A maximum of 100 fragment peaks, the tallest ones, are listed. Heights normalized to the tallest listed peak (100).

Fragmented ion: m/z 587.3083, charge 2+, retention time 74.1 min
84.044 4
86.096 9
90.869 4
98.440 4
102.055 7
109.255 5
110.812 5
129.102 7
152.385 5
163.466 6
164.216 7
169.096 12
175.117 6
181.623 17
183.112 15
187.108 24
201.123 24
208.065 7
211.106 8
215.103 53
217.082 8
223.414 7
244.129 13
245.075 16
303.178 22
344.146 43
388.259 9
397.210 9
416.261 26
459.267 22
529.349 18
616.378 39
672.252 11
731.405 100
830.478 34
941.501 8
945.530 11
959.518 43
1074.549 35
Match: VDEVDSLLGAR [99%]
Modifications: none
Monoisotopic mass: 1172.6037 Da
Bond coverage: 9 of 10
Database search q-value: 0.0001
What each peak is:
175.117,y1
303.178,y3
416.261,y4
529.349,y5
616.378,y6
731.405,y7
830.478,y8
959.518,y9
1074.549,y10
215.103,b2
344.146,b3
941.501,y9-H2O
187.108,a2
183.112,internal SL-H2O
201.123,internal SL
217.082,internal DE-CO
245.075,internal DE
84.044,Imm-E-H2O
86.096,Imm-L/I
102.055,Imm-E

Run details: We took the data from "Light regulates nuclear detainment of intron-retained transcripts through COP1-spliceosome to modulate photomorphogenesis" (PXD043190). The sample analysed here came from Arabidopsis thaliana. Experimental condition: genotype: DCS1 overexpression (YFP tag); treatment: immunoprecipitation bait DCS1 (YFP tag). The digest was prepared with trypsin. Setup: Orbitrap Fusion, HCD.